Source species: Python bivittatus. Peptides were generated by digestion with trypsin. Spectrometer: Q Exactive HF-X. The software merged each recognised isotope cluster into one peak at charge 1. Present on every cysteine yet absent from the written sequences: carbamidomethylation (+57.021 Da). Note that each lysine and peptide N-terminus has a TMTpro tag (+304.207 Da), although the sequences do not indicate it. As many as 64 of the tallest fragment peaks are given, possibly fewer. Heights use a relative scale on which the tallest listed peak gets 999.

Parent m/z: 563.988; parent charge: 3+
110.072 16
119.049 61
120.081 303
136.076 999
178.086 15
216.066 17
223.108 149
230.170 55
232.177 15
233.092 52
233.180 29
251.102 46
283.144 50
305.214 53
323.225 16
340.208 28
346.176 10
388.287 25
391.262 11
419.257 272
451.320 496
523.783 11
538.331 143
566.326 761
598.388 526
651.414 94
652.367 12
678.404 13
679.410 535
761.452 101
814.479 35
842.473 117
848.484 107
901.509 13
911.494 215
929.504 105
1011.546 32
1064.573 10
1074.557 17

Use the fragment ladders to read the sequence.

The precursor at m/z 563.988 with charge 3+ has a neutral mass of 1688.942 Da.

y ladder (C-terminus first), start = water + proton (19.018):
y1 451.320: +432.302 = K(+304.21)
y2 598.388: +147.068 = F
y3 761.452: +163.064 = Y
y4 848.484: +87.032 = S
y5 1011.546: +163.062 = Y
Between the last y ion and the whole peptide (MH+): 678.40 = a gap (residues unknown)

The b-ion series, read from the N-terminus, with a start of 1.007 (one proton):
b1 419.257: +418.250 = N with the terminal +304.21
b2 566.326: +147.069 = F
b3 679.410: +113.084 = L/I
b4 842.473: +163.063 = Y
b5 929.504: +87.031 = S
What remains between the final b ion and the whole peptide (MH+, less water)? 742.43 = a gap (residues unknown)

matched_peptide = NFLYSYFK; calculated_mass = 1688.942 Da. Caveat: nothing in these steps tells L from I.

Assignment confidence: 99%
Assignments:
- 451.320: y1 +K
- 598.388: y2 +F
- 761.452: y3 +Y
- 848.484: y4 +S
- 1011.546: y5 +Y
- 419.257: b1 +N
- 566.326: b2 +F
- 679.410: b3 +L
- 842.473: b4 +Y
- 929.504: b5 +S
- 911.494: b5-H2O
- 1074.557: b6-H2O
- 391.262: a1
- 538.331: a2
- 651.414: a3
- 814.479: a4
- 901.509: a5
- 223.108: internal YS-CO
- 233.092: internal YS-H2O
- 251.102: internal YS
- 120.081: F immonium
- 136.076: Y immonium
- 305.214: cleaved tag